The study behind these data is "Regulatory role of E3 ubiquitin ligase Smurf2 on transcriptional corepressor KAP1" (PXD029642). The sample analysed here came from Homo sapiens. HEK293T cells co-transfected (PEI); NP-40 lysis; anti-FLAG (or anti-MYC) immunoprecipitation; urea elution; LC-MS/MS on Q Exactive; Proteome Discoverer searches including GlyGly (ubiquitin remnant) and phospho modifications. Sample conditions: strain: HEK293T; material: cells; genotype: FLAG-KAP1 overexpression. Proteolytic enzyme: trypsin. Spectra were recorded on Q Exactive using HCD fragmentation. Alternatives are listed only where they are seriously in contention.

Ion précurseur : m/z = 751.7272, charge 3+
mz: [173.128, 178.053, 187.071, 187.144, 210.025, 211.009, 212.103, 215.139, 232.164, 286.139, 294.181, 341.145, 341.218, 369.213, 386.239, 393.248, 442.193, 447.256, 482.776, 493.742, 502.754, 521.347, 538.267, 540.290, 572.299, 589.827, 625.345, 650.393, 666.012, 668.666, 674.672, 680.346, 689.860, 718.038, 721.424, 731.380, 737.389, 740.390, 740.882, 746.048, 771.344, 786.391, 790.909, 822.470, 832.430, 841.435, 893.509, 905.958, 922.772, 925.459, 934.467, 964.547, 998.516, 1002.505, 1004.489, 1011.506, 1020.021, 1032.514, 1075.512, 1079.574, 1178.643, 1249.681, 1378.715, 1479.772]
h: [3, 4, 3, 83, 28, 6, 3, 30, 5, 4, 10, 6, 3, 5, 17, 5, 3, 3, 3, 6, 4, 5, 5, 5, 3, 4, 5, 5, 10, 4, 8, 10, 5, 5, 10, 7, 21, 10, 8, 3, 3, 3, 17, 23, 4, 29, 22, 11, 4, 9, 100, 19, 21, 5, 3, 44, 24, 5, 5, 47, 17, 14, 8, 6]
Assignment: TLK(carb)GETTTEAVDAATAEKVFK
Confidence: 0.90
Could also be: none close
Modified residues: carbamylation on K3 | Elemental formula: C97H161N25O36 | Calculated monoisotopic mass: 2252.1536 Da | Matched intensity: 81% | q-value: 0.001 | Protein match: Immunoglobulin G-binding protein G (spg, P06654) | Protein positions: 237-257 | Organism: Streptococcus sp.
What each peak is:
934.467  y18++
187.144  a2+
1079.574  y10+
1011.506  y19-NH3++
215.139  b2+
841.435  y16++
1020.021  y19++
822.470  y7+
893.509  y8+
964.547  y9+
1178.643  y11+
386.239  b3+
790.909  y15++
1249.681  y12+
905.958  y17++
294.181  y2+
721.424  y6+
680.346  y19+++
740.390  y14++
925.459  y18-H2O++
1378.715  y13+
731.380  y14-H2O++
1479.772  y14+
493.742  b9-H2O++
1075.512  b10+
540.290  y10++
689.860  y13++
393.248  y3+
521.347  y4+
538.267  b10++
369.213  b3-NH3+
625.345  y12++
650.393  y5+
718.038  y20+++
286.139  int(AVD)
589.827  y11++
832.430  y16-H2O++
502.754  b9++
187.071  int(GE)
482.776  y9++
746.048  precursor-NH3+++
572.299  b5+
1004.489  b9+
447.256  y8++